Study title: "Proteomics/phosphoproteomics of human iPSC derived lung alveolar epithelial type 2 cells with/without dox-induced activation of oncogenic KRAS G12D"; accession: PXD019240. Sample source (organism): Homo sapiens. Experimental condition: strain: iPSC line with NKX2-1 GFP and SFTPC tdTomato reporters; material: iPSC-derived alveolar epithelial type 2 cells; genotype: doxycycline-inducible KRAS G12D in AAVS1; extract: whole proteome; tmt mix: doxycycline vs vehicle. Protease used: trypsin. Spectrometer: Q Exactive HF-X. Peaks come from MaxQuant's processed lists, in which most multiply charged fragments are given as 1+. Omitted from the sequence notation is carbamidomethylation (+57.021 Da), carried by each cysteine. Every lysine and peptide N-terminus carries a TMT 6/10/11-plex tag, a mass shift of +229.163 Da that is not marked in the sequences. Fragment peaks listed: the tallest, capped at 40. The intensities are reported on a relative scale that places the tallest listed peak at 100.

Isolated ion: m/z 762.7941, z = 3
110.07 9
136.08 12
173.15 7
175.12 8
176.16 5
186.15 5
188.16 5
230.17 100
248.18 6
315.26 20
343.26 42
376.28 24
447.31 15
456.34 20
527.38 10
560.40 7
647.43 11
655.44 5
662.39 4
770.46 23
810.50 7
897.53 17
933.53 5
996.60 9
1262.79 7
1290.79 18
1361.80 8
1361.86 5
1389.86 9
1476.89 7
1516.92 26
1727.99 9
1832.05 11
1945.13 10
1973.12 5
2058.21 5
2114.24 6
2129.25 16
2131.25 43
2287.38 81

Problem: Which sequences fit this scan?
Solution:
* LIAQDYKVSYSLAK (very high)

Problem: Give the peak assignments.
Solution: immonium Y (136.08) | cleaved tag (230.17) | a_1+ (315.26) | b_1+ (343.26) | y_1+ (376.28) | y_2+ (447.31) | b_2+ (456.34) | b_3+ (527.38) | y_3+ (560.40) | y_4+ (647.43) | b_4+ (655.44) | b_5+ (770.46) | y_5+ (810.50) | y_6+ (897.53) | b_6+ (933.53) | y_7+ (996.60) | a_7+ (1262.79) | b_7+ (1290.79) | a_8+ (1361.86) | b_8+ (1389.86) | b_9+ (1476.89) | y_9+ (1516.92)